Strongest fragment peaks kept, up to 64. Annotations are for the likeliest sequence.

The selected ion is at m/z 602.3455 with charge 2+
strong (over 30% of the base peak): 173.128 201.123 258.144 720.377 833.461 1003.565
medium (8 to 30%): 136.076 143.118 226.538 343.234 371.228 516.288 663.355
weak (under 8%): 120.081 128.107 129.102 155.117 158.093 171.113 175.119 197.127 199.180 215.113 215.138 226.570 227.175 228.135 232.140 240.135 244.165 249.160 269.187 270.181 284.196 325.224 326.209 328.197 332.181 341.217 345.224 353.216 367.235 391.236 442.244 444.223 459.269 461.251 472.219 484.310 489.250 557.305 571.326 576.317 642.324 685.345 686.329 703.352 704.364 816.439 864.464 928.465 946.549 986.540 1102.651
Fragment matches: 175.12: y_1 +R; 232.14: y_2 +G; 345.22: y_3 +I; 459.27: y_4 +N; 516.29: y_5 +G; 663.36: y_6 +F; 332.18: y_6++; 720.38: y_7 +G; 833.46: y_8 +I; 946.55: y_9 +I; 1003.57: y_10 +G; 201.12: b_2 +TV; 258.14: b_3 +G; 371.23: b_4 +I; 484.31: b_5 +I; 158.09: y_1-NH3; 215.11: y_2-NH3; 328.20: y_3-NH3; 442.24: y_4-NH3; 703.35: y_7-NH3; 816.44: y_8-NH3; 986.54: y_10-NH3; 240.14: b_3-H2O; 353.22: b_4-H2O; 173.13: a_2; 343.23: a_4; 143.12: internal GI-CO; 171.11: internal GI; 199.18: internal II-CO; 227.18: internal II; 228.14: internal NI; 270.18: internal VGI; 284.20: internal GII; 341.22: internal GIIG; 120.08: F immonium
Possible peptides:
- TVGIIGFGNIGR 0.99
Mods: none
Formula: C54H90N16O15
Calculated monoisotopic mass: 1202.6772 Da
Intensity explained: 89%
Cleavages seen: 10 of 11
Protein: Phosphoglycerate dehydrogenase-like oxidoreductase (Ferpe_0341, H9UAD9)
Position in protein: 141-152
Precursor neutral mass: 1202.676 Da
Order not fixed by the main ion series: T1-V2

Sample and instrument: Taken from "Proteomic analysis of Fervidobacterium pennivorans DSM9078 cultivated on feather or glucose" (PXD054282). Derived from Fervidobacterium pennivorans DSM 9078. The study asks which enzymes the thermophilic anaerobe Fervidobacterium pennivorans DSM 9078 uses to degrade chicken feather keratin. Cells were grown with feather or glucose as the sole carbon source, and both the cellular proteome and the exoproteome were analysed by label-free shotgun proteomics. Conditions of this sample: strain: DSM 9078; genome: CP003260. Digest: trypsin. Tandem mass spectra were obtained on Orbitrap Exploris 480.